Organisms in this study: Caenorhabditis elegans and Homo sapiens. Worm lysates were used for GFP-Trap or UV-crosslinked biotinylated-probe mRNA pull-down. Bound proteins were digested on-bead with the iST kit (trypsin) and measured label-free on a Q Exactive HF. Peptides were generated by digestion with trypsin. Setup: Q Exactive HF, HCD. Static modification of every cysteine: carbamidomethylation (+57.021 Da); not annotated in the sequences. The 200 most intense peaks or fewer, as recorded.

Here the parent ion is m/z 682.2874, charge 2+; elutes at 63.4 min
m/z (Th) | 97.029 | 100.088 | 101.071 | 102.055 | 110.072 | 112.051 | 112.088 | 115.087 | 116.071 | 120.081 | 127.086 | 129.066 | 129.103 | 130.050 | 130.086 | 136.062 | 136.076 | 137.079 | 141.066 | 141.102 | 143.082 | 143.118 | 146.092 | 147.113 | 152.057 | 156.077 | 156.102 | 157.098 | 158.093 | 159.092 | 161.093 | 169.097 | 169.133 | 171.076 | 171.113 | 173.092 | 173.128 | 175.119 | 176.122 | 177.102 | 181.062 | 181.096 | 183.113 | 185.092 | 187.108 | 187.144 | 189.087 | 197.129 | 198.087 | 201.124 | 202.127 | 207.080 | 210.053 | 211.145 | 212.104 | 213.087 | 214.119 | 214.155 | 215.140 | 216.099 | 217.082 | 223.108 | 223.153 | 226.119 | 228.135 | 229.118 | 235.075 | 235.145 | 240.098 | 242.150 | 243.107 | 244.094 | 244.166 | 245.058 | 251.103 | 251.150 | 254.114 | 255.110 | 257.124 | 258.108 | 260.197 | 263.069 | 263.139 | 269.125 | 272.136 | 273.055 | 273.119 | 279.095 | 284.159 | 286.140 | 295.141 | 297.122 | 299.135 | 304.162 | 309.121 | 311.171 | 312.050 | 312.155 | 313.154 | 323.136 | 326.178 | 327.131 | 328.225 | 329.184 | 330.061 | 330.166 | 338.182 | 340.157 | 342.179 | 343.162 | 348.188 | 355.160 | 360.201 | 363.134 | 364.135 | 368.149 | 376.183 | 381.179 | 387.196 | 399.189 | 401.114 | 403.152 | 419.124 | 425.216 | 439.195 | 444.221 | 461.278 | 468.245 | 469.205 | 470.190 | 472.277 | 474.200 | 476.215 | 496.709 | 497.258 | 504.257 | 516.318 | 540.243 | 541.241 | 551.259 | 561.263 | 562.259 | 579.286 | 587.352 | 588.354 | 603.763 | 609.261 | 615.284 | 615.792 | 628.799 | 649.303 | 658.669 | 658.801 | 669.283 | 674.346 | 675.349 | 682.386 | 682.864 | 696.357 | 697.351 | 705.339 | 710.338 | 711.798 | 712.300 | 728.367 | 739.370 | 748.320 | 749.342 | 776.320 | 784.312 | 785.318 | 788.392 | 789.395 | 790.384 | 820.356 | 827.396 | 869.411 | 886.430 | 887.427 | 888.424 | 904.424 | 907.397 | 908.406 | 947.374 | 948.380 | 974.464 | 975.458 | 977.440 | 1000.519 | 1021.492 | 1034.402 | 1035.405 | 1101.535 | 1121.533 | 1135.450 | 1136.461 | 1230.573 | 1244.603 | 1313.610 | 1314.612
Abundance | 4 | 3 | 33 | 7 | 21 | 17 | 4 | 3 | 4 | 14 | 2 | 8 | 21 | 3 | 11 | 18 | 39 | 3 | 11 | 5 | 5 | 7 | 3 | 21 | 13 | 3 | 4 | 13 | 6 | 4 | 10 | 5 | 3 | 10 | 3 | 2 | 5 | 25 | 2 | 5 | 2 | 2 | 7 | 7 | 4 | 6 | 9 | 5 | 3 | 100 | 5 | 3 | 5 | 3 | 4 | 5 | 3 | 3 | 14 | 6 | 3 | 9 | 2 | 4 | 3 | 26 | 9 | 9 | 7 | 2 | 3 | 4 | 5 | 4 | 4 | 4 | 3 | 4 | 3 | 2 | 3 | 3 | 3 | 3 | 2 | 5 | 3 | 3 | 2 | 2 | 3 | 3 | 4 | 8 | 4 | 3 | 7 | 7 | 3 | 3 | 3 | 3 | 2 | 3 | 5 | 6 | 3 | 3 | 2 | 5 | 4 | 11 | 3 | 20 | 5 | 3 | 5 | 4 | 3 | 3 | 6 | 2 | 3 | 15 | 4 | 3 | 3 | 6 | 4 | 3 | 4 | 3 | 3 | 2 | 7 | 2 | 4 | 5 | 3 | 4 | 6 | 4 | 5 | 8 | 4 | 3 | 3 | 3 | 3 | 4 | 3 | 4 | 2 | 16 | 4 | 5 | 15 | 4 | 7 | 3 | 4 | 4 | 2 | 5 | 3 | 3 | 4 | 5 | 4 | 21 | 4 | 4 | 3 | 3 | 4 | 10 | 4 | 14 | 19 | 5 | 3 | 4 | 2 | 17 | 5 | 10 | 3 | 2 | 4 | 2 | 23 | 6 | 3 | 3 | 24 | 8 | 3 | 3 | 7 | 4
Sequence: DITSYDEDSYR, probability 0.99
Mass error: +2.0 ppm
Bond coverage: 9 of 10
Protein match: Aggrecan core protein (CELE_T23E7.2, H2KZS2)
Residues: 607-617
Observed mass: 1362.560 Da
Stretches of unproven order: D1-I2
Peaks accounted for:
201.124: a(2)
136.076: immonium Y
229.118: b(2)
175.119: y(1)
1135.450: y(9)
1034.402: y(8)
784.312: y(6)
947.374: y(7)
669.283: y(5)
425.216: y(3)
1136.461: y(9) M+1
102.055: immonium E
312.155: b(3)-H2O
158.093: y(1)-NH3
330.166: b(3)
1035.405: y(8) M+1
540.243: y(4)
202.127: a(2) M+1
948.380: y(7) M+1
785.318: y(6) M+1
112.088: immonium R-NH3
338.182: y(2)
399.189: b(4)-H2O
137.079: immonium Y M+1
176.122: y(1) M+1
Probable second peptide in the scan: M(+15.99)SQLPDLGQNDK (2+), giving y(1) 147.113, b(2) 235.075, b(3) 363.134, y(3) 376.183, b(4) 476.215, y(5) 561.263, y(6) 674.346, y(8) 886.430